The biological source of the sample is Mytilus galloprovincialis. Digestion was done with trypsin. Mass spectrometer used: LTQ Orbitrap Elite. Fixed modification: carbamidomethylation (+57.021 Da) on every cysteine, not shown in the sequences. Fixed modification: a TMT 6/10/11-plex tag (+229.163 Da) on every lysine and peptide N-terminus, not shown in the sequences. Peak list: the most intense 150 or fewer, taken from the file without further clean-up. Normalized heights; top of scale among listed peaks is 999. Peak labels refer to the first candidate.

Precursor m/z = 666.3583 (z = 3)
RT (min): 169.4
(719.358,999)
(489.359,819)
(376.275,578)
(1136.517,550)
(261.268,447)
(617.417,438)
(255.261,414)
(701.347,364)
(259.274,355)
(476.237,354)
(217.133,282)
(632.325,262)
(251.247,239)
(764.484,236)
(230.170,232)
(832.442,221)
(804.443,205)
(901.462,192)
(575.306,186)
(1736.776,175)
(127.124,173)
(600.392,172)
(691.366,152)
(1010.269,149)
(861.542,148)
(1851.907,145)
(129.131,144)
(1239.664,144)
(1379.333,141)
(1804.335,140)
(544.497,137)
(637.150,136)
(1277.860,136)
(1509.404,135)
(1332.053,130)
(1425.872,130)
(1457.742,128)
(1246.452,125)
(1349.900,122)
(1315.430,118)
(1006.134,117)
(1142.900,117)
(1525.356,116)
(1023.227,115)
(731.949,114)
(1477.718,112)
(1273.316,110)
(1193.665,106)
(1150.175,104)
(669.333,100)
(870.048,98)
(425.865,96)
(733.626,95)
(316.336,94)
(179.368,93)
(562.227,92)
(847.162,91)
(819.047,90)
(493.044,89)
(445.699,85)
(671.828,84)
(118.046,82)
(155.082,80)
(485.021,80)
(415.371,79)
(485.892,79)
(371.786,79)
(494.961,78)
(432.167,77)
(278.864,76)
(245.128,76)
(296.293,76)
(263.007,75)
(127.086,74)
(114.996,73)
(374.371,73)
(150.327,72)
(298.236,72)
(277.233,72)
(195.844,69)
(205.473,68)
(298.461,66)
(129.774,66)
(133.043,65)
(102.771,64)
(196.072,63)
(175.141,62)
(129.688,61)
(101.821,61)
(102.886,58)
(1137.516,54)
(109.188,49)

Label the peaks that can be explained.
376.275: y1, 489.359: y2, 617.417: y3, 764.484: y4, 861.542: y5, 476.237: b2, 575.306: b3, 632.325: b4, 719.358: b5, 832.442: b6, 1136.517: b9, 600.392: y3-NH3, 701.347: b5-H2O, 901.462: b7-H2O, 691.366: a5, 804.443: a6, 133.043: Imm-C(cam), 230.170: intact tag, 127.124: reporter ion, 129.131: reporter ion, 1137.516: b9 13C

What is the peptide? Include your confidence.
MDVGSLSCGPFQIK, 0.99